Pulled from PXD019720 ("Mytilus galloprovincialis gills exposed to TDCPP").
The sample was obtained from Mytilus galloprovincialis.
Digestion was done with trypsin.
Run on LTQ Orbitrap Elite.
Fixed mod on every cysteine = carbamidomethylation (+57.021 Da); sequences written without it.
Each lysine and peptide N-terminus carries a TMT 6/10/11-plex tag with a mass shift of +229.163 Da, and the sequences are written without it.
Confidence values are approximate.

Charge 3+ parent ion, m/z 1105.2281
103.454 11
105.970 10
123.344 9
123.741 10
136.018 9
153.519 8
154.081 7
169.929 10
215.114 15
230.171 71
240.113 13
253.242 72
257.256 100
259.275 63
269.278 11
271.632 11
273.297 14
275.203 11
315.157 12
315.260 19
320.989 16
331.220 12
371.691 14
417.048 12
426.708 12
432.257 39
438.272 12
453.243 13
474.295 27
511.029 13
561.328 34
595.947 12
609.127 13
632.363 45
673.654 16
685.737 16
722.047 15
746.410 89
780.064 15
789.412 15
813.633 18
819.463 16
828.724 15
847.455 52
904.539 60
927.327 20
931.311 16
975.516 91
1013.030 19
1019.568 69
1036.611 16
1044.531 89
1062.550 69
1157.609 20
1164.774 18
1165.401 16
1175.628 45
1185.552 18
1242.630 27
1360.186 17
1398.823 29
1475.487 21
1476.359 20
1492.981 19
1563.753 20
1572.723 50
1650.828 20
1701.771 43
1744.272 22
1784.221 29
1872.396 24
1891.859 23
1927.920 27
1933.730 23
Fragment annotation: 432.257 -> y_4+ | 904.539 -> y_6+ +KD | 1019.568 -> y_7+ +D | 1572.723 -> y_11+ | 1701.771 -> y_12+ +E | 474.295 -> b_2+ +LM | 561.328 -> b_3+ +S | 632.363 -> b_4+ +A | 746.410 -> b_5+ +N | 847.455 -> b_6+ +T | 975.516 -> b_7+ +Q | 1062.550 -> b_8+ +S | 1175.628 -> b_9+ +I | 215.114 -> y_2-NH3+ | 1044.531 -> b_8-H2O+ | 1157.609 -> b_9-H2O+ | 315.260 -> a_1+ | 819.463 -> a_6+ | 438.272 -> IPIN internal | 230.171 -> tag ion
Candidate sequences:
- LMSANTQSIPINIECFMDDKDVTGR (prob. 0.99)
Modifications: only the fixed ones; Chemical formula: C135[13C]8H235N35[15N]2O46S3; Theoretical neutral mass: 3312.6558 Da; Mass error: +2.0 ppm; Intensity explained: 48%; Bonds covered: 13 of 24; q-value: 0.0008; Order not shown by the fragments: L1-M2, P10-I13, C15-D18, K20-D21, V22-R25